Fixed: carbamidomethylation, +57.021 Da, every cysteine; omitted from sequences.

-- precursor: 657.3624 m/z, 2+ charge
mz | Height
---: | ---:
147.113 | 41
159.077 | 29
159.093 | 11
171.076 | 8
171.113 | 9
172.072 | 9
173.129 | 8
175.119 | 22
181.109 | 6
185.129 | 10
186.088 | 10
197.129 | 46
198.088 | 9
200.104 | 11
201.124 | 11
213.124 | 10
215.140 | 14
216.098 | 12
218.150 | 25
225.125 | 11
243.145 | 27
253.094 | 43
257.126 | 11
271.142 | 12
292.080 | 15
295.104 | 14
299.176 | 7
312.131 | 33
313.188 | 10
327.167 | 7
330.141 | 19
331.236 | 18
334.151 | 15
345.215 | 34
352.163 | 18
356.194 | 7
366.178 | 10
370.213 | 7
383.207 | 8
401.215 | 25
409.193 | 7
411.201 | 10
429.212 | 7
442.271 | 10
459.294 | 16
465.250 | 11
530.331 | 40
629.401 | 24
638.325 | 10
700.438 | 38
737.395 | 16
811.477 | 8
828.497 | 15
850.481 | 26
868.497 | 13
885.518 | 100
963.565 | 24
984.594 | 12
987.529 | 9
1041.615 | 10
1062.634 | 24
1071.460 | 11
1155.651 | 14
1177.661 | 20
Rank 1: SAGGGVGQAVAQLAK (0.99)
PTMs: none | Theoretical neutral mass: 1312.7099 Da | Backbone bonds with an ion: 13 of 14 | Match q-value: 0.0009 | Protein match: Enoyl reductase (ER) domain-containing protein (100101183, A0A8R2C9J6) | Protein's organism: Bombyx mori | Measured neutral mass: 1312.710 Da | Residues whose order the peaks leave open: S1-A2
Matched peaks: 147.113 [y1], 218.150 [y2], 331.236 [y3], 459.294 [y4], 530.331 [y5], 629.401 [y6], 700.438 [y7], 828.497 [y8], 885.518 [y9], 984.594 [y10], 1041.615 [y11], 1155.651 [y13], 159.077 [b2], 216.098 [b3], 330.141 [b5], 429.212 [b6], 201.124 [y2-NH3], 442.271 [y4-NH3], 811.477 [y8-NH3], 868.497 [y9-NH3], 198.088 [b3-H2O], 312.131 [b5-H2O], 411.201 [b6-H2O], 401.215 [a6], 171.113 [internal-AV], 172.072 [internal-GGG], 185.129 [internal-LA], 186.088 [internal-GQ], 200.104 [internal-QA], 257.126 [internal-GQA], 271.142 [internal-GGGV], 313.188 [internal-AQL], 356.194 [internal-VGQA], 370.213 [internal-QAVA]

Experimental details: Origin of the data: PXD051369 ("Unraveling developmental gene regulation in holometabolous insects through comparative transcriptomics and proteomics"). Organism of origin: Bombyx mori. Recorded for this sample: material: whole animal; time: pupa, day 3 post-pupation; stage: pupa. The enzyme used for digestion was trypsin. Instrument: Orbitrap Exploris 480 (fragmentation by HCD).